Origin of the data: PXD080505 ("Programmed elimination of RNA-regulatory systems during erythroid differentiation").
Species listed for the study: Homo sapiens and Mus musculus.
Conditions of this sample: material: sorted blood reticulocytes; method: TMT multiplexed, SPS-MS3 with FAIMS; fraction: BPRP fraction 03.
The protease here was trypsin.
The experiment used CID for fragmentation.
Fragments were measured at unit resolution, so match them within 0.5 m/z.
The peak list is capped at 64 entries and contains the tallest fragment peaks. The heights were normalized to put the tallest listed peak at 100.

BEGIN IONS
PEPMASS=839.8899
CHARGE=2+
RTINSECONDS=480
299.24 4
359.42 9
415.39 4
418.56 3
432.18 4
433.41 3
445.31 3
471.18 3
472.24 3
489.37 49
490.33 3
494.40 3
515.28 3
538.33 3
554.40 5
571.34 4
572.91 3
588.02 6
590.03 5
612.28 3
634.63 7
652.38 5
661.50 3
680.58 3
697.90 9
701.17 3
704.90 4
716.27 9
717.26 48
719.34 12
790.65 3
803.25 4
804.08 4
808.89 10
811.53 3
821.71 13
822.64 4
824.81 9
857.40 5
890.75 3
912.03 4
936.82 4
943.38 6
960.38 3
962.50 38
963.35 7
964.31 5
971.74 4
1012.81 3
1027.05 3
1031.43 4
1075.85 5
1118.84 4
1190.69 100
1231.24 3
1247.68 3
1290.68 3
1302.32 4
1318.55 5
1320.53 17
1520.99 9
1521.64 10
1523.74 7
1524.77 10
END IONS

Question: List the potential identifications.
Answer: [+229.1629]-ESGSEQDLDGAGER (confident, 99%)

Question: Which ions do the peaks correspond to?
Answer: b1 or y7(2+) = 359.42 | y4 = 432.18 | y5-H2O = 471.18 | y5 = 489.37 | y5 M+1 = 490.33 | y7 = 717.26 | b5 = 719.34 | y9-NH3 = 943.38 | y9 = 960.38 | b7 = 962.50 | b7 M+1 = 963.35 | b9 = 1190.69 | b10 = 1247.68 | a11 = 1290.68 | b11 = 1318.55 | y13 = 1320.53

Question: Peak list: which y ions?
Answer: y4, y5, y7, y9 and y13.

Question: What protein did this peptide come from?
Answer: Zinc finger CCCH domain-containing protein 18 (Zc3h18, Q0P678, Mus musculus), residues 30 to 43.